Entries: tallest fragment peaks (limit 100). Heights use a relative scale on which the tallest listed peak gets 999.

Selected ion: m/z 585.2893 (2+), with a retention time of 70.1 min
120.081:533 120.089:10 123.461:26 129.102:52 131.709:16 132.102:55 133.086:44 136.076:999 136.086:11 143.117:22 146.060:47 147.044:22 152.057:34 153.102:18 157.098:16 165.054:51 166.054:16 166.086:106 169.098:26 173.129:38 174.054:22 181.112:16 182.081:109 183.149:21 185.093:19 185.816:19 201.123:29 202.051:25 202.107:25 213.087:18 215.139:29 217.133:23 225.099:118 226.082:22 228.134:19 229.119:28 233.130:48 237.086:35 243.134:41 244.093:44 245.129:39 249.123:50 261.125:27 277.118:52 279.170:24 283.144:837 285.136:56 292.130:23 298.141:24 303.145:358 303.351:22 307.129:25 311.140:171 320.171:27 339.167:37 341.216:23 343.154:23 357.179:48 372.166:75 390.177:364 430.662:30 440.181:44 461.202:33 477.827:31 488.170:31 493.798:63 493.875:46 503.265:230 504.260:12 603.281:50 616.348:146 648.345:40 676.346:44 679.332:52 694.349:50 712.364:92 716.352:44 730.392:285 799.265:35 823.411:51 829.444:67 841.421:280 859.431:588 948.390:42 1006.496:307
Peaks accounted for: 166.086 (y1 +F), 303.145 (y2 +H), 390.177 (y3 +S), 503.265 (y4 +L), 616.348 (y5 +L), 730.392 (y6 +N), 859.431 (y7 +E), 1006.496 (y8 +F), 311.140 (b2 +YF), 440.181 (b3 +E), 285.136 (y2-H2O), 372.166 (y3-H2O), 357.179 (y6-NH3++), 841.421 (y7-H2O), 283.144 (a2), 173.129 (LS-CO internal), 201.123 (LS internal), 225.099 (SH internal), 226.082 (EN-H2O internal), 228.134 (NL internal), 244.093 (EN internal), 249.123 (FE-CO internal), 277.118 (FE internal), 341.216 (NLL internal), 120.081 (imm(F)), 136.076 (imm(Y))
Peptide call: YFENLLSHF (prob. 0.99)
Calculated monoisotopic mass: 1168.5553 Da
Backbone bonds with an ion: 8 of 8
From protein: NmrA-like family domain-containing protein 1 (NMRAL1, Q9HBL8)
Measured neutral mass: 1168.564 Da
Order taken from the database: none

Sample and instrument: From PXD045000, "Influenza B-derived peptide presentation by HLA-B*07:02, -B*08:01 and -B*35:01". The sample derives from Homo sapiens. Sample details: strain: C1R.B*35:01; material: B-lymphoblastoid cells; genotype: transfected with HLA-B*35:01; treatment: uninfected; extract: HLA class I peptides immunopurified with W6/32 antibody; fraction: pool 4. These peptides were analyzed without prior protease digestion. The measurements were made on Q Exactive.